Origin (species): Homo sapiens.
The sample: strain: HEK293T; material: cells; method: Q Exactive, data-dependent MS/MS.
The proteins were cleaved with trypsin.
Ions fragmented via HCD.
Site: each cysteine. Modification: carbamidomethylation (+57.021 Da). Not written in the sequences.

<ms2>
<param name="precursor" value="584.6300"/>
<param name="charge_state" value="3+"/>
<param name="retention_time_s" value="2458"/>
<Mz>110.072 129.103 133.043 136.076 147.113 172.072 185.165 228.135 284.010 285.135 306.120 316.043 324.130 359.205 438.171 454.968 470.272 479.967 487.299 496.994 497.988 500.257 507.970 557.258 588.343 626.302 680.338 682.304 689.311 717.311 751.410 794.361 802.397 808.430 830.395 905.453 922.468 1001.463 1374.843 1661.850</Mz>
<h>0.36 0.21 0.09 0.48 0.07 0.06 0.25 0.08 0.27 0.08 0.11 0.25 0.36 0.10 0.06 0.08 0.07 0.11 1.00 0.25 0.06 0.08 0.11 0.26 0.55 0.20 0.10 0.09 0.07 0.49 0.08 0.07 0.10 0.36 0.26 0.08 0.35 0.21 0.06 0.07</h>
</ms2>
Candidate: RQTNGCLNGYTPSRK, 0.90
Calculated mass: 1750.8533 Da
Matched intensity: 59%
Measured neutral mass: 1750.868 Da
Order taken from the database: R1-N4, G5-C6, P12-R14
Marked peaks: y1 at 147.113, y4 at 487.299, y5 at 588.343, y6 at 751.410, y7 at 808.430, y8 at 922.468, b4 at 500.257, b6 at 717.311, b7 at 830.395, b9 at 1001.463, y1-H2O at 129.103, y4-NH3 at 470.272, y8-NH3 at 905.453, a6 at 689.311, a7 at 802.397, NG internal at 172.072, LN internal at 228.135, immonium C(cam) at 133.043, immonium Y at 136.076